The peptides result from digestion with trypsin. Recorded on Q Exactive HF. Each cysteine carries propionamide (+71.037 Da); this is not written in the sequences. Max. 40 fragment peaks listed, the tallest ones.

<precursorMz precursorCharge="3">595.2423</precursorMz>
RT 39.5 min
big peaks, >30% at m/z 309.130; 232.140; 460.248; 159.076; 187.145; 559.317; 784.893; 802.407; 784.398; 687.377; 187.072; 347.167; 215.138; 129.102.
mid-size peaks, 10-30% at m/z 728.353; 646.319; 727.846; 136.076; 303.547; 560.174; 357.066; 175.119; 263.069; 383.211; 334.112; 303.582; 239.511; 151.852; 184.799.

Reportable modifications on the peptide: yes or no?
Yes, oxidation on M6 and oxidation on M9.

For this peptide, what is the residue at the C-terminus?
R = arginine.

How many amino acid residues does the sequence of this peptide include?
The peptide is 17 residues long.

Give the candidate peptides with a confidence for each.
DAEDAM[+15.9949]DAM[+15.9949]DGAVLDGR - confident, 99%

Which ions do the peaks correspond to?
mz,ion
159.076,a(2)
175.119,y(1)
187.072,b(2)
232.140,y(2)
263.069,int(M[+15.9949]D)
347.167,y(3)
460.248,y(4)
559.317,y(5)
687.377,y(7)
784.398,y(8)-H2O
802.407,y(8)

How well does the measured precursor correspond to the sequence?
theoretical_mz=595.2418; error=+0.8 ppm.

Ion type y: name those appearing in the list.
y1, y2, y3, y4, y5, y7 and y8.